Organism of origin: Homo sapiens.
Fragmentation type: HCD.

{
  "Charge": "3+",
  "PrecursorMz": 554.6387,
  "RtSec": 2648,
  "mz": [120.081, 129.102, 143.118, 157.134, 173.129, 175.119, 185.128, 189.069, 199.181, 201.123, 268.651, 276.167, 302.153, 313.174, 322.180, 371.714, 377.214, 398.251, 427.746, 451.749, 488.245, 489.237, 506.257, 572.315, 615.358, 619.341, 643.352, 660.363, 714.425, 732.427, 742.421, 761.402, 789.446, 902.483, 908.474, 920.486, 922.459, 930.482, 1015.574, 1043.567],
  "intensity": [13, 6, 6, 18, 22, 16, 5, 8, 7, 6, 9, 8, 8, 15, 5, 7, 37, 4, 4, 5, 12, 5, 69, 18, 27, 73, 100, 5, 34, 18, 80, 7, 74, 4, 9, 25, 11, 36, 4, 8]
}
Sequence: RVAASSAVMGLIETTR
ID confidence: 99%
Other possibilities: none in contention
PTMs: none; Calculated monoisotopic mass: 1660.8930 Da; Precursor error: +0.7 ppm; Explained intensity: 85%; Source protein: Enoyl-CoA hydratase domain-containing protein 2, mitochondrial (ECHDC2, Q86YB7); Protein positions: 150-165; Taxon: Homo sapiens
Fragment matches:
y1+: 175.119
y2+: 276.167
y3+: 377.214
y4+: 506.257
y5+: 619.341
y6+: 732.427
y7+: 789.446
y8+: 920.486
b4+: 398.251
b6+: 572.315
b7+: 643.352
b7++: 322.180
b8+: 742.421
b8++: 371.714
b10+: 930.482
b11+: 1043.567
y4-H2O+: 488.245
y8-H2O+: 902.483
b2-NH3++: 120.081
b7-H2O++: 313.174
a7+: 615.358
a8+: 714.425
a11+: 1015.574
int. MG: 189.069
int. AVM: 302.153